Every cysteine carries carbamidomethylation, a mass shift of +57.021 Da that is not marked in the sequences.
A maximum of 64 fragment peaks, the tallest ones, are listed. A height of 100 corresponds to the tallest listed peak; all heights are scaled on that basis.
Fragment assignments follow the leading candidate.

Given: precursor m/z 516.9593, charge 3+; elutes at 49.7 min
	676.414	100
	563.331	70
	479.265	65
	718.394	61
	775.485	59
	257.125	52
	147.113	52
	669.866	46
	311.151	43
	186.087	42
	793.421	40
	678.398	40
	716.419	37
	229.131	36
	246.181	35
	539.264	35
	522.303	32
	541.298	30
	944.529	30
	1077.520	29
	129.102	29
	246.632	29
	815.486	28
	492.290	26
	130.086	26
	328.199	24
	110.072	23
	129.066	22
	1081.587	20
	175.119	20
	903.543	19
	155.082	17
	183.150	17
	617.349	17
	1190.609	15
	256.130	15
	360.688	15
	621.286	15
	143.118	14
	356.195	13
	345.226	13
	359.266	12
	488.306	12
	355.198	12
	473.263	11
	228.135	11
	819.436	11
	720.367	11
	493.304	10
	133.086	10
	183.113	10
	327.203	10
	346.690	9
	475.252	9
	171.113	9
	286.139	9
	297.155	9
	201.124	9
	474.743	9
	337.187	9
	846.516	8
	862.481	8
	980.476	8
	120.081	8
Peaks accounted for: 479.265 [y13+++], 718.394 [y13++], 147.113 [y1], 669.866 [y12++], 716.419 [y6], 246.181 [y2], 541.298 [y9++], 944.529 [y8], 129.102 [y1-H2O], 815.486 [y7], 130.086 [y1-NH3], 110.072 [H immonium], 1081.587 [y9], 183.150 [a2], 617.349 [y5], 1190.609 [b11], 256.130 [int. PGT], 359.266 [y3], 488.306 [y4], 355.198 [int. PGTV]
Candidates, best first:
1. LPGTVHEVVEEIVK: 99%
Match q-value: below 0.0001
Source protein: Short-chain acyl dehydrogenase (FRAAL3971, Q0RIQ4)
Species: Frankia alni
Order not shown by the fragments: G3-V5

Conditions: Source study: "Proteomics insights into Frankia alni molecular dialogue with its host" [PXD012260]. In terms of species, the sample is from Frankia alni ACN14a. Recorded for this sample: strain: ACN14a. The proteins were cleaved with trypsin. The instrument used was Q Exactive.